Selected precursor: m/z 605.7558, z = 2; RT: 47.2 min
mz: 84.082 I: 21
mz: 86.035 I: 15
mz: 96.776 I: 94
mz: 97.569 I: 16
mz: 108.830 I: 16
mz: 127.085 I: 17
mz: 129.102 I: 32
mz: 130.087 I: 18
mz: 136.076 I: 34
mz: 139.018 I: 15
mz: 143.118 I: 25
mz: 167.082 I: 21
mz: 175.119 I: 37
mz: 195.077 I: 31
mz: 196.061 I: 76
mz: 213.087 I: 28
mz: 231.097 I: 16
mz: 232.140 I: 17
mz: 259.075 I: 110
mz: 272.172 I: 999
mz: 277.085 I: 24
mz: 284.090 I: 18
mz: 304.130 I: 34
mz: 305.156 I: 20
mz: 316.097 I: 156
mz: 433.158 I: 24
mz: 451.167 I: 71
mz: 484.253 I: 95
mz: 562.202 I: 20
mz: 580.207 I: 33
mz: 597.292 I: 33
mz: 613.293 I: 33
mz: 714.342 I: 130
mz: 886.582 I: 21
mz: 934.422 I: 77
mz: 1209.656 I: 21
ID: EM[Oxidation]GYTEPDPR
Chance of being right: 99%
Elemental formula: C50H75N13O20S; Precursor error: -0.1 ppm; Matched intensity: 72%; Backbone bonds with an ion: 6 of 9; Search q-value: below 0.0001; Protein match: Bifunctional aspartokinase/homoserine dehydrogenase 1 (thrA, P00561); Organism: Escherichia coli; Order taken from the database: E1-M2, G3-Y4, P7-D8
Labelled peaks:
imm. Y 136.076
y1 175.119
b2-CH4SO 213.087
int(TE) 231.097
b2-H2O 259.075
y2 272.172
b2 277.085
b3-H2O 316.097
y4 484.253
b5-H2O 580.207
y5 613.293
y6 714.342
y8 934.422

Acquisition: Species in the dataset: Escherichia coli and Bacillus subtilis subsp. subtilis 6051-HGW. Recorded for this sample: strain: K12; material: cells; medium: M9 minimal medium with glucose; treatment: glucose-2-13C labeling; dose: 0% 13C2 glucose (natural abundance). Digestion protease: trypsin. The measurements used Q Exactive Plus as the mass spectrometer and HCD for fragmentation.